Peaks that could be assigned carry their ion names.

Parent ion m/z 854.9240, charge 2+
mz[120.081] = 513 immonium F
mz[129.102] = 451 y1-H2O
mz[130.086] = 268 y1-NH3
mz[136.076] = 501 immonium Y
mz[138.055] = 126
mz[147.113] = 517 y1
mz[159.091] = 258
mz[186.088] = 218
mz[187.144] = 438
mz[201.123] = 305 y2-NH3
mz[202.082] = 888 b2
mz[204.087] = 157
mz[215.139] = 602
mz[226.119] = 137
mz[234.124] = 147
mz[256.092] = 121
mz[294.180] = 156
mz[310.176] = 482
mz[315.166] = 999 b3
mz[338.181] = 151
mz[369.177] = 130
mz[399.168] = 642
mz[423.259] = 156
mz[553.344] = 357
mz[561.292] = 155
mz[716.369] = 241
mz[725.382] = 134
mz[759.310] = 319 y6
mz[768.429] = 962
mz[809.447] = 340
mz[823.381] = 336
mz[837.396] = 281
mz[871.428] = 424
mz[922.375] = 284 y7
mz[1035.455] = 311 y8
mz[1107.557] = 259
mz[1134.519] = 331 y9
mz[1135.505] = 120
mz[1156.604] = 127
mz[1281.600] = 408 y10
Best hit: SNLIFVLYHC[Carbamidomethyl]EN[Deamidated]AK
ID confidence: confident
Elemental formula: C77H117N19O23S | Precursor error: +2.6 ppm | From protein: Multiple inositol polyphosphate phosphatase 1 (MINPP1, Q9UNW1) | Position in protein: 413-426

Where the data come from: The sample originates from Homo sapiens. Fragmentation: HCD.